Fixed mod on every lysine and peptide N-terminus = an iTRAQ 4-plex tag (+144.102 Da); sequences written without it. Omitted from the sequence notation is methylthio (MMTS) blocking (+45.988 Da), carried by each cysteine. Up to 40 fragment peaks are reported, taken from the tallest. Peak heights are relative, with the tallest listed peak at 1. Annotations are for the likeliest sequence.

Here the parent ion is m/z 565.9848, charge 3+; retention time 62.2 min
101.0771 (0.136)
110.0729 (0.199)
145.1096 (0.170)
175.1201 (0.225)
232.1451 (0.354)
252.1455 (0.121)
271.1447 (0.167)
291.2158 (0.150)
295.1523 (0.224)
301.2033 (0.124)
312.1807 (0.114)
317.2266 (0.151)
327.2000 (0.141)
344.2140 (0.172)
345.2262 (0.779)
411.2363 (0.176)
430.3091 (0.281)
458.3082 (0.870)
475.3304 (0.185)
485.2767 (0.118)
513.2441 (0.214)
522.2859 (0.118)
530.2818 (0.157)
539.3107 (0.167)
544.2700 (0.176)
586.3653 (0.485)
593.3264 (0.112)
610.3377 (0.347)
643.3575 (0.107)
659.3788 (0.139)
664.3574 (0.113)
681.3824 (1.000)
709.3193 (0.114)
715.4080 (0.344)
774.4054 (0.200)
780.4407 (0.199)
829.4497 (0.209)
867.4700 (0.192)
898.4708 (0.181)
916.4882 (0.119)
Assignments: 175.1201 = y1, 312.1807 = y2, 539.3107 = y4, 610.3377 = y5, 681.3824 = y6, 780.4407 = y7, 867.4700 = y8, 232.1451 = b1, 345.2262 = b2, 458.3082 = b3, 586.3653 = b4, 715.4080 = b5, 829.4497 = b6, 916.4882 = b7, 295.1523 = y2-NH3, 522.2859 = y4-NH3, 593.3264 = y5-NH3, 664.3574 = y6-NH3, 898.4708 = b7-H2O, 317.2266 = a2, 430.3091 = a3, 110.0729 = imm(H), 145.1096 = intact tag
Possible sequences:
#1 SLIQENSVAAQVHR: very strong
Modified residues: only the fixed ones | Theoretical neutral mass: 1694.9186 Da | Share of listed intensity explained: 73% | Bond coverage: 12 of 13 | Species: Acidithiobacillus ferrooxidans | Measured neutral mass: 1694.933 Da

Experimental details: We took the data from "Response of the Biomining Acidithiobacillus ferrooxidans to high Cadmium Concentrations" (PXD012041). In terms of species, the sample is from Acidithiobacillus ferrooxidans ATCC 53993. Cells washed, sonicated; proteins precipitated, reduced (TCEP), alkylated (MMTS), trypsin-digested, iTRAQ 4-plex labelled (114 control, 115 adapted 100 mM CdSO4, 116 75 mM CdSO4 shock), pooled; nanoLC C18 250 min gradient, TripleTOF 5600 IDA. Peptides were generated by digestion with trypsin. Spectra were acquired on TripleTOF 5600.